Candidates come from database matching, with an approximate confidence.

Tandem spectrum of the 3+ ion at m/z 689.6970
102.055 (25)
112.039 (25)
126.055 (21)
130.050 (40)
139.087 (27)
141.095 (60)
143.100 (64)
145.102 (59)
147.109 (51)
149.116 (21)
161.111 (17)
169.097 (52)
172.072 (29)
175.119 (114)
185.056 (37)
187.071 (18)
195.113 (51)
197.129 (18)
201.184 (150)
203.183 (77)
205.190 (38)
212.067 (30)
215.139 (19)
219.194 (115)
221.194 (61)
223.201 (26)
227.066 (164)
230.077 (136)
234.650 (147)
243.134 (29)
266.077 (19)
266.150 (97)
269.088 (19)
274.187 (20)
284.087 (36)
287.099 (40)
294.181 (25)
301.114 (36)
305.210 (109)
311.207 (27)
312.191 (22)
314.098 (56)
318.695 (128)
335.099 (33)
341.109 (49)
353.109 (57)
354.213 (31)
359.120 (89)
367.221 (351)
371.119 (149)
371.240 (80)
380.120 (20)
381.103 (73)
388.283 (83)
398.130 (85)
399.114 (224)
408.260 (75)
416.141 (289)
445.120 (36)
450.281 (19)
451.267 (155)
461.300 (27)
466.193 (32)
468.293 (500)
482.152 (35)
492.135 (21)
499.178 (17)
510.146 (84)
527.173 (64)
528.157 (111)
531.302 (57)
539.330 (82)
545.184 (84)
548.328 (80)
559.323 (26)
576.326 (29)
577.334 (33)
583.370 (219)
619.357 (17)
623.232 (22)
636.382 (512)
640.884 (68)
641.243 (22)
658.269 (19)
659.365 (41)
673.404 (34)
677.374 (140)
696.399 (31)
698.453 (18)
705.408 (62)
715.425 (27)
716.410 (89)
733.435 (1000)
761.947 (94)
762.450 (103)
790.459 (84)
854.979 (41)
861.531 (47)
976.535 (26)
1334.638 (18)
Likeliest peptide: (+42.01)-SDNGELEDK(+304.21)PPAPPVR (prob. 99%)
Modifications: acetylation on the N-terminus and an iTRAQ 8-plex tag on K9
Calculated mass: 2066.0587 Da
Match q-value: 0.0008
Protein: Serine/threonine-protein kinase PAK 2 (Pak2, Q64303)
Observed mass: 2066.069 Da
Peak annotations: {"733.44": "y(7)", "636.38": "y(6)", "468.29": "y(4)", "367.22": "y(7)²⁺", "416.14": "b(4)", "399.11": "b(4)-NH3", "583.37": "y(8)²⁺", "227.07": "b(2)-H2O", "451.27": "y(4)-NH3", "234.65": "y(4)²⁺", "677.37": "int. EDK(+304.21)", "230.08": "int. DN", "318.70": "y(6)²⁺", "175.12": "y(1)", "528.16": "b(5)-NH3", "305.21": "cleaved tag", "762.45": "y(11)²⁺ iso1", "266.15": "int. PPA", "761.95": "y(11)²⁺", "359.12": "b(3)", "716.41": "y(7)-NH3", "398.13": "b(4)-H2O", "545.18": "b(5)", "790.46": "int. LEDK(+304.21)", "539.33": "y(5)", "548.33": "int. DK(+304.21)", "371.24": "y(3)", "640.88": "y(9)²⁺", "527.17": "b(5)-H2O", "705.41": "y(10)²⁺", "169.10": "int. PA", "195.11": "int. PP", "341.11": "b(3)-H2O", "854.98": "y(13)²⁺", "659.37": "int. EDK(+304.21)-H2O", "130.05": "b(1)", "287.10": "int. DNG", "301.11": "int. NGE", "696.40": "y(10)-H2O²⁺", "354.21": "y(3)-NH3", "172.07": "int. NG", "243.13": "int. EL", "559.32": "int. PPAPPV", "102.06": "a(1)", "294.18": "int. PPV", "641.24": "b(6)-NH3", "274.19": "y(2)", "215.14": "int. EL-CO", "658.27": "b(6)", "450.28": "y(4)-H2O", "187.07": "int. GE", "197.13": "int. PV", "1334.64": "b(9)", "698.45": "int. K(+304.21)PPA", "619.36": "y(6)-NH3"}

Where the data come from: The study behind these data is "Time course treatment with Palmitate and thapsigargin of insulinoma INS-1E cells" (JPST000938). The specimen is from Rattus rattus. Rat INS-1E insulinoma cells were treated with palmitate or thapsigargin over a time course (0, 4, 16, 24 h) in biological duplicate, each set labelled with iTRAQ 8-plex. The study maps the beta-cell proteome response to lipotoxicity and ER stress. Conditions of this sample: material: INS-1E insulinoma cells; strain: INS-1E. Digestion enzyme: trypsin. Precursors were fragmented using HCD; instrument: LTQ Orbitrap Velos.